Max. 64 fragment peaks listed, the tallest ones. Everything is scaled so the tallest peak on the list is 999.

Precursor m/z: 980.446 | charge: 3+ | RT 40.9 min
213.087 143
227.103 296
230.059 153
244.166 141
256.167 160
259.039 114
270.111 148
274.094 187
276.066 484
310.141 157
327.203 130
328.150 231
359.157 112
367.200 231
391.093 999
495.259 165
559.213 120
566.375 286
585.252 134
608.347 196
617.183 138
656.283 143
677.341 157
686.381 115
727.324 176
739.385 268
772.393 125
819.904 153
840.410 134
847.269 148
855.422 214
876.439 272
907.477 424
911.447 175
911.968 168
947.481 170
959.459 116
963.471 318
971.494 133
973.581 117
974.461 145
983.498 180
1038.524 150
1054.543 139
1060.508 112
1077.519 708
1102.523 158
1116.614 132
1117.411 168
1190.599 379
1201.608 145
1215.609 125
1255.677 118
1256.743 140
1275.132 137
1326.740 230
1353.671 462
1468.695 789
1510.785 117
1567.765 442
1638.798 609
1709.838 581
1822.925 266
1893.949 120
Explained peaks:
213.087: internal DP
227.103: internal PE
256.167: internal AAL
276.066: b2
310.141: internal PET-18
327.203: internal AALA
328.150: internal PET
359.157: internal TEQ
367.200: y3
391.093: b3
495.259: y4
585.252: internal PETEQ
608.347: y5
617.183: b5
677.341: y11^2
739.385: y6
819.904: y14^2
847.269: b7
855.422: y15^2
876.439: y7
911.968: y16^2
947.481: y17^2
963.471: y8
1038.524: y19-17^2
1060.508: y9-17
1077.519: y9
1117.411: b10
1190.599: y10
1275.132: y23^2
1353.671: y11
1468.695: y12
1567.765: y13
1638.798: y14
1709.838: y15
1822.925: y16
1893.949: y17
Plausible peptides:
#1 C[+57.0215]DDPETEQAALAAVDYINSHMLQGYK (confidence 99%)
Formula: C125H191N33O45S2; Monoisotopic mass: 2938.3113 Da; Explained intensity: 70%; Source protein: Alpha-2-HS-glycoprotein (AHSG, A0A384D8Z2); Protein positions: 32-57; Neutral mass: 2938.316 Da; Cleavage: one end was not made by the enzyme; Order not fixed by the main ion series: C1-D2, P4-E5, T6-E7, Q8-A9, G24-K26

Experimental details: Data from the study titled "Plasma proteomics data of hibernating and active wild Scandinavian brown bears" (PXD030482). Species of origin: Ursus arctos arctos. Conditions of this sample: material: blood plasma (EDTA); extract: 50K MWCO filter permeate. Enzymatic digestion was performed using trypsin. Acquisition details: instrument Q Exactive HF, fragmentation HCD.